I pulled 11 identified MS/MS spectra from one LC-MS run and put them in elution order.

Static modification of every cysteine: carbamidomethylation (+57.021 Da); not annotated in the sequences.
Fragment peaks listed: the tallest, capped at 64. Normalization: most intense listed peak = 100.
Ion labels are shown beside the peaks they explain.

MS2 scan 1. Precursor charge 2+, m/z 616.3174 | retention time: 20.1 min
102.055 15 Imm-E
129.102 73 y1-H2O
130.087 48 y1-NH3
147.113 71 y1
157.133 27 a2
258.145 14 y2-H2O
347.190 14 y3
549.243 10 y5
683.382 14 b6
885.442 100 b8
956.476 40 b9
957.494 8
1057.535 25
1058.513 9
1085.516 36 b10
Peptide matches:
- AINRLDSDAEK [0.90]
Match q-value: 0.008
From protein: Alpha-macroglobulin-like TED domain-containing protein (DPMN_178347, A0A9D4IMI4)
Species: Dreissena polymorpha

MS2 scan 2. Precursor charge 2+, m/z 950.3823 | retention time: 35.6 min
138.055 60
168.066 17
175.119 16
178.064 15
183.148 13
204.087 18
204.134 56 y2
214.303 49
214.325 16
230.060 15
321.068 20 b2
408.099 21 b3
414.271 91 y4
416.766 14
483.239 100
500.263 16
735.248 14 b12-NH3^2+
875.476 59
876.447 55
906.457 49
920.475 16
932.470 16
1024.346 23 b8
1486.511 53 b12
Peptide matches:
- CCSYGCHVSCTNPLGK [0.90]
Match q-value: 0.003
From protein: Kielin/chordin-like protein (DPMN_076864, A0A9D4BNS7)
Species: Dreissena polymorpha

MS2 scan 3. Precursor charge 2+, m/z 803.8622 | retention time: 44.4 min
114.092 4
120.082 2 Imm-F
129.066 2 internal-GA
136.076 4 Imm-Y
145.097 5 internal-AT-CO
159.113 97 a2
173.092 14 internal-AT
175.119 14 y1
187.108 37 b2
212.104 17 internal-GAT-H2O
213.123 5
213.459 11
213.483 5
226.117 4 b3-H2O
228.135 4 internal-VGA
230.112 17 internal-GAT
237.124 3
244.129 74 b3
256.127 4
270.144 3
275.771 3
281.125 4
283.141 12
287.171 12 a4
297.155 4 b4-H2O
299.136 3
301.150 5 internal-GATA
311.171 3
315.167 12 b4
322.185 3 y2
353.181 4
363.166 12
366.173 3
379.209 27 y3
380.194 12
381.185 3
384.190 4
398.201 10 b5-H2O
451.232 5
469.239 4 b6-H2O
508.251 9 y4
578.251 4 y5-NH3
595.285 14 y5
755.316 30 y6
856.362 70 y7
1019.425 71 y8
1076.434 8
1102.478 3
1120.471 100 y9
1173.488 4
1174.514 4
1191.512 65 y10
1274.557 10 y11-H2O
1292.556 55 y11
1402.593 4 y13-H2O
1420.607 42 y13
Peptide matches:
- SVGATATYTCSEGFR [0.99]
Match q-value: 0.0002
From protein: Sushi, von Willebrand factor type A, EGF and pentraxin domain-containing protein 1 (DPMN_082738, A0A9D3Y9T2)
Species: Dreissena polymorpha

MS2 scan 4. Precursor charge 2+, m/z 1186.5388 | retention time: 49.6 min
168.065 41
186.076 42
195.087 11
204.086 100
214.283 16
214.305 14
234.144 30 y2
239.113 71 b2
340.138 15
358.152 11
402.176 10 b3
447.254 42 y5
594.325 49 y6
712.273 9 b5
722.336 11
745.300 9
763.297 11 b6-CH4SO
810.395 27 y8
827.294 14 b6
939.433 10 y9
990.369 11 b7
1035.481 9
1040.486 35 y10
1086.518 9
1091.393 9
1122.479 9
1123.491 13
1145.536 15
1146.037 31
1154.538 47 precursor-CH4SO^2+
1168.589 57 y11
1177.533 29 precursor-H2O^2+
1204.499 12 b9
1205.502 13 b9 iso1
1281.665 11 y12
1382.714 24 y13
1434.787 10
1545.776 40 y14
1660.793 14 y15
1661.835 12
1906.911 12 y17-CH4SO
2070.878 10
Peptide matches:
- HTYM[Oxidation]YDYTIKTESEFGGVSK [0.99]
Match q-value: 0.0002
From protein: Vitellogenin domain-containing protein (DPMN_192633, A0A9D4BFA6)
Species: Dreissena polymorpha

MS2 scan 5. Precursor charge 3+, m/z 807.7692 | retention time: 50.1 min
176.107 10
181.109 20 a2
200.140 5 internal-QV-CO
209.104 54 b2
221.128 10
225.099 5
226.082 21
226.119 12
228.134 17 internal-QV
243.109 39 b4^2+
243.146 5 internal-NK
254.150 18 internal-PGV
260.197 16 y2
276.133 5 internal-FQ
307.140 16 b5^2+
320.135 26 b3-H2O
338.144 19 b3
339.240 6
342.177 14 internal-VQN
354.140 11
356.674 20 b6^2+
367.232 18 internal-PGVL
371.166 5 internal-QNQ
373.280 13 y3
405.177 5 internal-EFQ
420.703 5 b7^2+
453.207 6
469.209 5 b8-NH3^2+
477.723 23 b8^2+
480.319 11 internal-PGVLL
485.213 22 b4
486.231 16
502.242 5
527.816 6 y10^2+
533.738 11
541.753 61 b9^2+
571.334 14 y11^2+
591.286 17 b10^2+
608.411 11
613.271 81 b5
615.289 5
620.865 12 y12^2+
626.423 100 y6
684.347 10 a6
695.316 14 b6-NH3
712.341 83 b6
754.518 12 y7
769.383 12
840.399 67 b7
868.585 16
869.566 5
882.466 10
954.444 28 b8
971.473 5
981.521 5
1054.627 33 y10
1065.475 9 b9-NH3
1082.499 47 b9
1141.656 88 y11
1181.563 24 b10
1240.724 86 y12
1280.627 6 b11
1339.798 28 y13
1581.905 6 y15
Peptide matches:
- HAEFQVQNQVVSGENKPGVLLK [0.99]
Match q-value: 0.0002
From protein: VWFD domain-containing protein (DPMN_105036, A0A9D4H8U5)
Species: Dreissena polymorpha

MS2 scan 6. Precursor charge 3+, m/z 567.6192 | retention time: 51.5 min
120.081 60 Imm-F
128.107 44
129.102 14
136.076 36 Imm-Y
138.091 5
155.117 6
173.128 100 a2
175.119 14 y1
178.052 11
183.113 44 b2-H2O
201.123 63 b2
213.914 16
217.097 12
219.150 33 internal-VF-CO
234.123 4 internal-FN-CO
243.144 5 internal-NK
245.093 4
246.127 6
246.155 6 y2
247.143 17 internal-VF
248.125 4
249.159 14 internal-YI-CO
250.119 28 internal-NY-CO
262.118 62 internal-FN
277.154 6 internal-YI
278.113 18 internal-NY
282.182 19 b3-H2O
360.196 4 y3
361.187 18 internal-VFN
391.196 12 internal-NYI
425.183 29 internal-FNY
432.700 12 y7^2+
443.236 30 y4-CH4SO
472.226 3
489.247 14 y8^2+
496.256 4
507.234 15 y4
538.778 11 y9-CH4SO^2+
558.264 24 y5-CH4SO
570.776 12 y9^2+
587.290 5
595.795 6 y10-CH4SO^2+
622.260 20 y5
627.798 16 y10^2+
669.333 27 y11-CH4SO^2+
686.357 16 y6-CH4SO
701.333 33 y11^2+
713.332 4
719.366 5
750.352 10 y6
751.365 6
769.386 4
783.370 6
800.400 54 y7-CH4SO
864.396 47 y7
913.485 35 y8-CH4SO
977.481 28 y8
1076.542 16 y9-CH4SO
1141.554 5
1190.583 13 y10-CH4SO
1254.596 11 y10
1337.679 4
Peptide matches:
- VTVFNYINKDM[Oxidation]NAR [0.99]
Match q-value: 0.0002
From protein: Uncharacterized protein (DPMN_187041, A0A9D4I8P9)
Species: Dreissena polymorpha

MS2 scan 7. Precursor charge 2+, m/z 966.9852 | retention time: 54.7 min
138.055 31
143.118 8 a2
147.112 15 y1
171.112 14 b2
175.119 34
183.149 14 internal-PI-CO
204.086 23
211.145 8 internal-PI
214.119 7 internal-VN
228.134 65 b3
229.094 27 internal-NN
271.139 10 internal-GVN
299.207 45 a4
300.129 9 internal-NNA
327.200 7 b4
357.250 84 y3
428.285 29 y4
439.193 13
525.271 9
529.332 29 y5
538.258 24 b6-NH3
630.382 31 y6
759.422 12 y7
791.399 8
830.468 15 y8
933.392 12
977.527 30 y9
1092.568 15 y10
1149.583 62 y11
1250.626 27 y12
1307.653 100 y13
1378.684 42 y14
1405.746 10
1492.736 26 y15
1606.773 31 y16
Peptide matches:
- VAGVNNAGTGDFAETTAPIK [0.99]
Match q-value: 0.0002
From protein: non-specific serine/threonine protein kinase (DPMN_000993, A0A9D4MKL8)
Species: Dreissena polymorpha

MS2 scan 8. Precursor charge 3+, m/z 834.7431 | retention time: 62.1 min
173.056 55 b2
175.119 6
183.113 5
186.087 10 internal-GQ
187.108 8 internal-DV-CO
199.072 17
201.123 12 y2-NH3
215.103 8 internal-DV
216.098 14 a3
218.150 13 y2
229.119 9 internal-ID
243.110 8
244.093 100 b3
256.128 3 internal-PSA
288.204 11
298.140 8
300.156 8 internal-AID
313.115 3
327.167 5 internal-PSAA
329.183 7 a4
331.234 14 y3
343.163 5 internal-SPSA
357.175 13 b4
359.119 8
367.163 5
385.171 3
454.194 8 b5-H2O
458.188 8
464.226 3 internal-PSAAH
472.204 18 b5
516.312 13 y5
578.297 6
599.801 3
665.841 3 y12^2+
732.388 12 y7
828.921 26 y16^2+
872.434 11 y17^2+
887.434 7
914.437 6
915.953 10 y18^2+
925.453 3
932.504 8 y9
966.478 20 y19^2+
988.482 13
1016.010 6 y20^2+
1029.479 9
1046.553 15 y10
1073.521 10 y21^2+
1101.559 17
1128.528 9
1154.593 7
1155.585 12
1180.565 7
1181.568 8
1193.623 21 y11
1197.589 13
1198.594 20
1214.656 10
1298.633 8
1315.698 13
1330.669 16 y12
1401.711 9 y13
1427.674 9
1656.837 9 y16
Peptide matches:
- DGAIDVTSSPSAAHFNSLSEGQLAK [0.99]
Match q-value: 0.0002
From protein: Cytosol aminopeptidase (DPMN_167154, A0A9D4IYI9)
Species: Dreissena polymorpha

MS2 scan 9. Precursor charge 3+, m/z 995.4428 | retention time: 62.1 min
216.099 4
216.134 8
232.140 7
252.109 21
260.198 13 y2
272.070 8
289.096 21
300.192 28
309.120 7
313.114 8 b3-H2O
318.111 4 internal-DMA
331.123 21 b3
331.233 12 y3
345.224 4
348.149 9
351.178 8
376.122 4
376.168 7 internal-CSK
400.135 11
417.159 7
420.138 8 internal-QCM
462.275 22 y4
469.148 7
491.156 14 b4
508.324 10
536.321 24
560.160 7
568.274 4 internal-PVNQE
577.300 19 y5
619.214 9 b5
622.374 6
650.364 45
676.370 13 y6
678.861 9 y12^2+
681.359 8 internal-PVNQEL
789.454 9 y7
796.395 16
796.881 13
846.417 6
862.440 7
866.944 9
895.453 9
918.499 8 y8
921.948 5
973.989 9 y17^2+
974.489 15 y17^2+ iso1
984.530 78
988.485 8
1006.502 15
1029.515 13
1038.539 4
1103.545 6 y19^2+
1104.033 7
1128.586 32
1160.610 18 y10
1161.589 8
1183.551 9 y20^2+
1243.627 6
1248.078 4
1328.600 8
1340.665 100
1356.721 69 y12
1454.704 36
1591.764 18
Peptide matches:
- SDQCQCMQSQCSKPVNQELVDMALK [0.99]
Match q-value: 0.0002
From protein: NTR domain-containing protein (DPMN_187031, A0A9D4DN93)
Species: Dreissena polymorpha

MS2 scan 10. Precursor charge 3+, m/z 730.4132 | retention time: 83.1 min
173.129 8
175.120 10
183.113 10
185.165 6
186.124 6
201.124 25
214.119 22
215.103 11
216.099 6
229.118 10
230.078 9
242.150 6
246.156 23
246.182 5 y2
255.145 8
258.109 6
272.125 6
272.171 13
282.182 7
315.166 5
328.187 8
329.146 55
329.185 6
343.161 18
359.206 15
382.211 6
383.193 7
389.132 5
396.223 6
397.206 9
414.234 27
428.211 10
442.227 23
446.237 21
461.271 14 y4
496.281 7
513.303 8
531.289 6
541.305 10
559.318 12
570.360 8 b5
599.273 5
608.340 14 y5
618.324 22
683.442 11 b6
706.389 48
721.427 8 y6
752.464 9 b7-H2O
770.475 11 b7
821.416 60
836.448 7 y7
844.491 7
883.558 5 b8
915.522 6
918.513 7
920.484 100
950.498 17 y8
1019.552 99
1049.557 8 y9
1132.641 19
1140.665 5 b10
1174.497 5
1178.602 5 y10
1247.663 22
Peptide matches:
- KLQSLISLQEVNDLFSQVK [0.90]
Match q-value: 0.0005
From protein: Uncharacterized protein (DPMN_083583, A0A9D3YCU6)
Species: Dreissena polymorpha
Another precursor seems to contribute: GGVDIVVDFISSPR [z=2] - 175.120 [y1] | 214.119 [b3] | 272.171 [y2] | 329.146 [b4] | 359.206 [y3] | 442.227 [b5] | 446.237 [y4] | 559.318 [y5] | 706.389 [y6] | 821.416 [y7] | 920.484 [y8] | 1019.552 [y9] | 1132.641 [y10] | 1247.663 [y11]

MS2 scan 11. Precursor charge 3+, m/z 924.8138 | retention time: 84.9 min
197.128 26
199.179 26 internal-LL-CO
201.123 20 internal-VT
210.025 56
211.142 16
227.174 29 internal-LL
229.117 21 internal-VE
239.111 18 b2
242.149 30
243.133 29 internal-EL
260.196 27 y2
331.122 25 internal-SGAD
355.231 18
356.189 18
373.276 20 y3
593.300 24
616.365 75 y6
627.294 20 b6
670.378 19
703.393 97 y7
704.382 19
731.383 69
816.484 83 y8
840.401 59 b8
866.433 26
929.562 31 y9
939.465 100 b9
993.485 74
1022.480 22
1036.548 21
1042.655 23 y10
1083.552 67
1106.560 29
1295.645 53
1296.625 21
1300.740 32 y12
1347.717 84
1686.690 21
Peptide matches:
- HTIM[Oxidation]AGNVVTGEM[Oxidation]VEELLLSGADIIK [0.90]
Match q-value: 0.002

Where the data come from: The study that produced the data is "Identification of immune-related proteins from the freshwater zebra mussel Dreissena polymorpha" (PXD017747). Species: Dreissena polymorpha. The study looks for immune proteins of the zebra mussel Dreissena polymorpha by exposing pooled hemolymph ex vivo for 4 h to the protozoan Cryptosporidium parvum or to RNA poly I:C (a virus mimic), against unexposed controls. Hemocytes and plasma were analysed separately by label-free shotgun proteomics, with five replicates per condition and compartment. The peptides come from proteins digested with trypsin. The experiment used Q Exactive HF as its mass spectrometer.